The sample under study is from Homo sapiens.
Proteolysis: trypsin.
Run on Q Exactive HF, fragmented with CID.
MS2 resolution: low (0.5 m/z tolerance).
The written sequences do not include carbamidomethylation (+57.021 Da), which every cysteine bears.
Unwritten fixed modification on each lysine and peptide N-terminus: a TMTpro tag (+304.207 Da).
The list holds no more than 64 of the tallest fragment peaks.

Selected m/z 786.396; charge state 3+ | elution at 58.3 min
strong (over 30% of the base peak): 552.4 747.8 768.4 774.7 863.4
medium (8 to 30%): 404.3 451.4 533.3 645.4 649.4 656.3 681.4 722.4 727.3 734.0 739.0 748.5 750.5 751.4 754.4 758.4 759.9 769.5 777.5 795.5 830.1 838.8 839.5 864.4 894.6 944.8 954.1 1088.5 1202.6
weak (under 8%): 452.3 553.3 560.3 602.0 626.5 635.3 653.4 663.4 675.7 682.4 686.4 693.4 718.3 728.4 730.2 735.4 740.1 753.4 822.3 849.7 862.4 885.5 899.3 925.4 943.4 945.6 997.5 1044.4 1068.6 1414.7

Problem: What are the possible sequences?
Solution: VESDQPQNSNDASETK (very high, 99%)

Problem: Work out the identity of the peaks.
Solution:
b5: 863.4
y4: 768.4
y2: 552.4
y11^2+: 747.8
y1: 451.4
b15^2+: 954.1
y11-H2O^2+: 739.0
y3: 681.4
b5 M+1: 864.4
y4-H2O: 750.5
y4 M+1: 769.5
b1: 404.3
b7: 1088.5
b12^2+: 795.5
b9^2+: 645.4
b14-H2O^2+: 894.6
y5: 839.5
b11^2+: 759.9
b13^2+: 838.8
b13-H2O^2+: 830.1
b2: 533.3
b8: 1202.6
b15-H2O^2+: 944.8
y2 M+1: 553.3
b4: 735.4
b8^2+: 602.0
y7: 1068.6
y3-H2O: 663.4
b6-NH3: 943.4
y9^2+: 635.3
b10-H2O^2+: 693.4
y1 M+1: 452.3
y3 M+1: 682.4

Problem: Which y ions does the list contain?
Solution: y1, y2, y3, y4, y5, y7, y9 and y11.

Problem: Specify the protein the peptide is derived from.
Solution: Zinc finger homeobox protein 4 (ZFHX4, Q86UP3), residues 3303 to 3318.

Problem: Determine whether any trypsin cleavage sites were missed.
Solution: Missed cleavages: none.

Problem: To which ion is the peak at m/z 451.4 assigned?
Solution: The peak at m/z 451.4 is y1: the last residue (K), charge 1+.